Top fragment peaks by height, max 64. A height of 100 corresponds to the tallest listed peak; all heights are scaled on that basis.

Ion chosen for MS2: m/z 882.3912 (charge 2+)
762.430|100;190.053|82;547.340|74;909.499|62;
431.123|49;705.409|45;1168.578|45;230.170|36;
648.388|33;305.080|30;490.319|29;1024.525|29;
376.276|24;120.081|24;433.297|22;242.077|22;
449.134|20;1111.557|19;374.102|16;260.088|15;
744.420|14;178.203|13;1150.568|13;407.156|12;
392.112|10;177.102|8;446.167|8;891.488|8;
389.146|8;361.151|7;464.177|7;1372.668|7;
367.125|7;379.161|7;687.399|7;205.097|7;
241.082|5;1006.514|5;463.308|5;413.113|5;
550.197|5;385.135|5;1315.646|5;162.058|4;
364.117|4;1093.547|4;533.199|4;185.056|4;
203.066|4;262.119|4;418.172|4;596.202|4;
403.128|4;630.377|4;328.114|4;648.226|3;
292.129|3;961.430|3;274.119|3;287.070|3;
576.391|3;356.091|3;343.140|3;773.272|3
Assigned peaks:
ion	m/z
y1 +K(+229.16)	376.276
y2 +G	433.297
y3 +G	490.319
y4 +G	547.340
y5 +T	648.388
y6 +G	705.409
y7 +G	762.430
y8 +F	909.499
y9 +D	1024.525
y10 +S	1111.557
y11 +G	1168.578
y12 +F	1315.646
y13 +G	1372.668
b1 +(+42.01)-M(+15.99)	190.053
b2 +D	305.080
b3 +S	392.112
b4 +G	449.134
b5 +F	596.202
y5-H2O	630.377
y6-H2O	687.399
y7-H2O	744.420
y8-H2O	891.488
y9-H2O	1006.514
y10-H2O	1093.547
y11-H2O	1150.568
b2-CH4SO	241.082
b2-H2O	287.070
b3-CH4SO	328.114
b3-H2O	374.102
b4-CH4SO	385.135
b4-H2O	431.123
a1	162.058
a3	364.117
internal-GF-CO	177.102
internal-DS-H2O	185.056
internal-DS	203.066
internal-GF	205.097
internal-DSG-H2O	242.077
internal-DSG	260.088
internal-GFG	262.119
internal-SGF-H2O	274.119
internal-SGF	292.129
internal-DSGF	407.156
Imm-F	120.081
tag ion	230.170
Sequence: (+42.01)-M(+15.99)DSGFGSDFGGTGGGK(+229.16) (confidence 99%)
Chemical formula: C71[13C]4H111N18[15N]O28S | Intensity explained: 90% | Cleavages seen: 15 of 15 | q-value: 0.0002 | Source protein: Mitochondrial import inner membrane translocase subunit Tim13 (Timm13, P62075) | Position in protein: 1-16 | Organism: Mus musculus | Observed mass: 1762.768 Da | Stretches of unproven order: none

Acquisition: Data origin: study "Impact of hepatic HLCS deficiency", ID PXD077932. Sampled organism(s): Mus musculus. Experimental condition: run type: fraction series; material: liver; genotype: Hlcs floxed; time: 24 h fasted; tmt mix: eGFP-injected control and iCre-injected Hlcs liver knockout; fraction: 24. Proteolysis was carried out with trypsin. Setup: Orbitrap Fusion Lumos, HCD.